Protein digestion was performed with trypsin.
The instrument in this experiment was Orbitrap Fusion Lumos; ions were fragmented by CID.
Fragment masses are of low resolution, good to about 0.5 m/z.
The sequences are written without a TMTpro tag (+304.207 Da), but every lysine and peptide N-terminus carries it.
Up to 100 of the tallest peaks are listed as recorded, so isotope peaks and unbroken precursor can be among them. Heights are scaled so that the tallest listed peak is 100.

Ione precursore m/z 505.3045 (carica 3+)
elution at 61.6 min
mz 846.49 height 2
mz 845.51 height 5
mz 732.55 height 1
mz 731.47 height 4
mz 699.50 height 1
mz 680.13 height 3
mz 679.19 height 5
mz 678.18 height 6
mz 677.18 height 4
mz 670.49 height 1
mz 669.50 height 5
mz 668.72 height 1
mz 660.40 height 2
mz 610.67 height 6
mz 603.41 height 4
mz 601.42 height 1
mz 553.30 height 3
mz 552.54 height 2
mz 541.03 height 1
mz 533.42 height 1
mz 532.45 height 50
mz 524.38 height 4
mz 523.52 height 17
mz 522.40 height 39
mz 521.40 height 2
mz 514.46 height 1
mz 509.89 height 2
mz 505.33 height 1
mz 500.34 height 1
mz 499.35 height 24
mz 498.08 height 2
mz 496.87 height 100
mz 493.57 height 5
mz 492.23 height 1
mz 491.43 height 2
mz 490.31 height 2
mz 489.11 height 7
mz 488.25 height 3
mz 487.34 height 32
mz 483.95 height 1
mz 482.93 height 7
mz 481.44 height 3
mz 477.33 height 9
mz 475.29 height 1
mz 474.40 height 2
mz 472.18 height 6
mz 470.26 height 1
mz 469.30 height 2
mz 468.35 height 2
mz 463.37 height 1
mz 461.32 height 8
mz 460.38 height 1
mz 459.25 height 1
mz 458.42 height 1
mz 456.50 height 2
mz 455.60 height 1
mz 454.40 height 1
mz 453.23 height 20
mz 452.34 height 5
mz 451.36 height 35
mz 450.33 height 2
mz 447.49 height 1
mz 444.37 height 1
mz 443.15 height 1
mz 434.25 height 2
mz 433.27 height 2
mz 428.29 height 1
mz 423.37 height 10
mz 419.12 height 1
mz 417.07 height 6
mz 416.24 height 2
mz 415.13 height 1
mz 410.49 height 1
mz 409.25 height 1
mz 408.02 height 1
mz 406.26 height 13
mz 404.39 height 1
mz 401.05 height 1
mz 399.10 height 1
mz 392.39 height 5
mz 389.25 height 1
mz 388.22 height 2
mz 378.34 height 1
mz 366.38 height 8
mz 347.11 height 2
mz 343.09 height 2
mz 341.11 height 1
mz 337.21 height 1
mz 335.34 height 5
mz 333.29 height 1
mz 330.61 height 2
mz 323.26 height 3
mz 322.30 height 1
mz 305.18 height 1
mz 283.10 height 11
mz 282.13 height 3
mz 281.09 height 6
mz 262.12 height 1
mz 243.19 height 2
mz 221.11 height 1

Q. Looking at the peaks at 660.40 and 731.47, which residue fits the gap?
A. Here the gap is 71.07, a match for alanine (A) with its residue mass of 71.04.

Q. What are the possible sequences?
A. GAGIGANFAK [99%]

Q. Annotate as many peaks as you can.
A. 366.38 (b6++), 423.37 (b7++), 451.36 (y1), 452.34 (y1 isotope), 456.50 (y6++), 496.87 (b8++), 499.35 (precursor-H2O+++), 522.40 (y2), 523.52 (y2 isotope), 532.45 (b9++), 603.41 (b4), 660.40 (b5), 669.50 (y3), 670.49 (y3 isotope), 731.47 (b6), 732.55 (b6 isotope), 845.51 (b7), 846.49 (b7 isotope)